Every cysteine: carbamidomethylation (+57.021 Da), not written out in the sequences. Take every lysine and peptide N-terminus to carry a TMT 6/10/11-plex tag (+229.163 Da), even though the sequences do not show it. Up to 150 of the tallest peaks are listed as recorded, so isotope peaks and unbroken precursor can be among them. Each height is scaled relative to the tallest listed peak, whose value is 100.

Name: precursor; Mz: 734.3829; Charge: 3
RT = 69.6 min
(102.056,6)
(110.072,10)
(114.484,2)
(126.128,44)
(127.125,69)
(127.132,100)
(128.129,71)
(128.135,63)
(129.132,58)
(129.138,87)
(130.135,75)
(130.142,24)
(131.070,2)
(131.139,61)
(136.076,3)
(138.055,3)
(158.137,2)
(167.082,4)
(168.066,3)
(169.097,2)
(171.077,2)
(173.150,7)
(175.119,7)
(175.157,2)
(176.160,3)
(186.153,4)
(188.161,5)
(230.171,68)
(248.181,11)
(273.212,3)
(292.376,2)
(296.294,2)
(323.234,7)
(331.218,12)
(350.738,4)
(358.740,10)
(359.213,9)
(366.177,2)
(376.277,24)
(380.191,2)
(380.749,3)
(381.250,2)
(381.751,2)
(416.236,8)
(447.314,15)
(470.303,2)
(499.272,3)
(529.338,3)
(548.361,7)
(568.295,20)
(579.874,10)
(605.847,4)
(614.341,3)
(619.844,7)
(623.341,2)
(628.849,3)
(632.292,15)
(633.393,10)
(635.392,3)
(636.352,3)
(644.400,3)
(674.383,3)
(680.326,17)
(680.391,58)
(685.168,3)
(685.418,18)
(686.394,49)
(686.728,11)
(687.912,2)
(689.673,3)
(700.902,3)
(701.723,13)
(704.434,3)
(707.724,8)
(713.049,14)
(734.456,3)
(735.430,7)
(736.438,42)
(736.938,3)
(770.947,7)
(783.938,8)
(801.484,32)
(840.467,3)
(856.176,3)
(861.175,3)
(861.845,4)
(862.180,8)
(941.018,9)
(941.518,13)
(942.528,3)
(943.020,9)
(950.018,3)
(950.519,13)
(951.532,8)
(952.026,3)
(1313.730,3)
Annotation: y1 376.277; y2 447.314; y3 633.393; y4 704.434; y5 801.484; y6++ 579.874; y7++ 644.400; y8++ 687.912; y9++ 736.438; b1 359.213; b2 416.236; y7-H2O++ 635.392; y10-H3PO4++ 770.947; b3-CH4SO 499.272; b4-H3PO4 632.292; a1 331.218; precursor-H3PO4+++ 701.723; precursor-CH4SO+++ 713.049; imm E 102.056; tag ion 230.171; tag reporter 126.128; tag reporter 127.125; tag reporter 127.132; tag reporter 128.129; tag reporter 128.135; tag reporter 129.132; tag reporter 129.138; tag reporter 130.135; tag reporter 130.142; tag reporter 131.139; y9++ isotope 736.938
Top hit: EGM(ox)S(ph)PSEKPAWAK (confidence 99%)
Modifications: oxidation on M3 and phosphorylation on S4
Precursor mass error: +2.8 ppm
Explained intensity: 68%
Protein match: Traf2 and NCK-interacting protein kinase (Tnik, P83510)
Position in protein: 494-506
Organism: Mus musculus
Measured neutral mass: 2200.127 Da
Stretches of unproven order: M3-S4

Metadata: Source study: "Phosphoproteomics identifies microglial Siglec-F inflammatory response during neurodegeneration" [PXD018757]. Species of origin: Mus musculus. Sample details: method: TMT labelled, phosphopeptide enrichment, LC-MS/MS. Digested with trypsin. Fragmented using HCD.